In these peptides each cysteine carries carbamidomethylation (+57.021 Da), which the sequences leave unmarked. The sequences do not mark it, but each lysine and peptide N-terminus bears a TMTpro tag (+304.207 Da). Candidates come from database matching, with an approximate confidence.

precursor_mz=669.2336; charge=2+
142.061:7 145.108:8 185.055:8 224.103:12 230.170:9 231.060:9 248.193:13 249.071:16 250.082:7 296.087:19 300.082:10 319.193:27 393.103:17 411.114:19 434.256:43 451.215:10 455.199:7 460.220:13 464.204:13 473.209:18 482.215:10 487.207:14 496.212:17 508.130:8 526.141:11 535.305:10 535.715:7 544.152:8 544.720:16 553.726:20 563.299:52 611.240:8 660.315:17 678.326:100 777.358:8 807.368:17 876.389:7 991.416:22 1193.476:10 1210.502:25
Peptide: EEDES(+79.97)DDD
Conf.: high
Could also be: none
Modifications: phosphorylation on S5
Elemental formula: C42[13C]7H74N9[15N]2O30P
Calculated monoisotopic mass: 1336.4516 Da
Intensity explained: 43%
Backbone bonds with an ion: 5 of 7
Protein: Proteasome subunit alpha type-3 (PSMA3, P25788)
Protein positions: 246-253
Neutral mass: 1336.453 Da
Termini: one end was not made by the enzyme
Order not fixed by the main ion series: S5-D6
Peak labels:
142.061 7 ?
145.108 8 ?
185.055 8 ?
224.103 12 ?
230.170 9 ?
231.060 9 y2-18
248.193 13 ?
249.071 16 y2
250.082 7 ?
296.087 19 ?
300.082 10 ?
319.193 27 ?
393.103 17 ?
411.114 19 ?
434.256 43 b1
451.215 10 ?
455.199 7 ?
460.220 13 ?
464.204 13 ?
473.209 18 ?
482.215 10 ?
487.207 14 ?
496.212 17 ?
508.130 8 ?
526.141 11 ?
535.305 10 a2
535.715 7 ?
544.152 8 ?
544.720 16 ?
553.726 20 ?
563.299 52 b2
611.240 8 ?
660.315 17 b3-18
678.326 100 b3
777.358 8 ?
807.368 17 b4
876.389 7 b5-98
991.416 22 b6-98
1193.476 10 ?
1210.502 25 ?

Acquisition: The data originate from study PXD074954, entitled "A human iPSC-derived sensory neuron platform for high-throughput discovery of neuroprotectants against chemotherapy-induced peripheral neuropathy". Taxonomy: Homo sapiens. Sample conditions: run type: fraction series; extract: Fe-NTA phosphopeptide enrichment; fraction: 13. Proteolysis was carried out with trypsin. Spectra were recorded on Orbitrap Ascend using HCD fragmentation.